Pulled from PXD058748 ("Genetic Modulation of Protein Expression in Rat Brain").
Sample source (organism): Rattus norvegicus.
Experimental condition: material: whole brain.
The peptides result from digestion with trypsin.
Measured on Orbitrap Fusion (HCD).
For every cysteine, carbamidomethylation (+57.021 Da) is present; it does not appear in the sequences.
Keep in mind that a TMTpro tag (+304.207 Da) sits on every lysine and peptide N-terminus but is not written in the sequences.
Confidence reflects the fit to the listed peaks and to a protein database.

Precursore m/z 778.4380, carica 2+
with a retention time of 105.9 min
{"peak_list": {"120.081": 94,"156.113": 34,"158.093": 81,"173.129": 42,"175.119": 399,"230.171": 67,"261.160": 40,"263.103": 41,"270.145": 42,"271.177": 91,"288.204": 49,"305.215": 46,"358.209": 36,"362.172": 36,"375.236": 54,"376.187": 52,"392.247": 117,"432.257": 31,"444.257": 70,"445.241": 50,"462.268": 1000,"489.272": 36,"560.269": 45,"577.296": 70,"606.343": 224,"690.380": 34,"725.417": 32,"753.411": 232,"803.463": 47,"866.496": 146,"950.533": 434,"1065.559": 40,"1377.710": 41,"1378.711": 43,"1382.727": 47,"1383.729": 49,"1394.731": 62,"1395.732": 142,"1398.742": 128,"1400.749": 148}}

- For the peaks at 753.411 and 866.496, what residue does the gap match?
  Observed difference: 113.085. Matching residue: leucine or isoleucine (L/I). Residue mass: 113.084.

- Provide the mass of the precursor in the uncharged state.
  With 1.00728 as the proton mass, (m/z − 1.00728) × 2 = 1554.861 Da.

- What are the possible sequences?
  1. SVDFLLDSSLR | secure, 99%

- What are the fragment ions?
  120.081 -> immonium F; 158.093 -> y1-17; 175.119 -> y1; 261.160 -> int FL; 263.103 -> int DF; 271.177 -> y2-17; 288.204 -> y2; 305.215 -> intact tag; 358.209 -> y3-17; 362.172 -> int VDF; 375.236 -> y3; 376.187 -> int DFL; 392.247 -> b1; 444.257 -> y4-18; 445.241 -> y4-17; 462.268 -> y4; 489.272 -> int DFLL; 560.269 -> y5-17; 577.296 -> y5; 606.343 -> b3; 690.380 -> y6; 725.417 -> a4; 753.411 -> b4; 803.463 -> y7; 866.496 -> b5; 950.533 -> y8; 1065.559 -> y9

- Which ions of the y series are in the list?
  y1, y2, y3, y4, y5, y6, y7, y8 and y9.

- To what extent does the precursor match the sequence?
  theoretical_mz=778.4362; error=+2.3 ppm.

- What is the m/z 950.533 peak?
  That's y8 at m/z 950.533, in other words the last 8 residues (FLLDSSLR), charge 1+.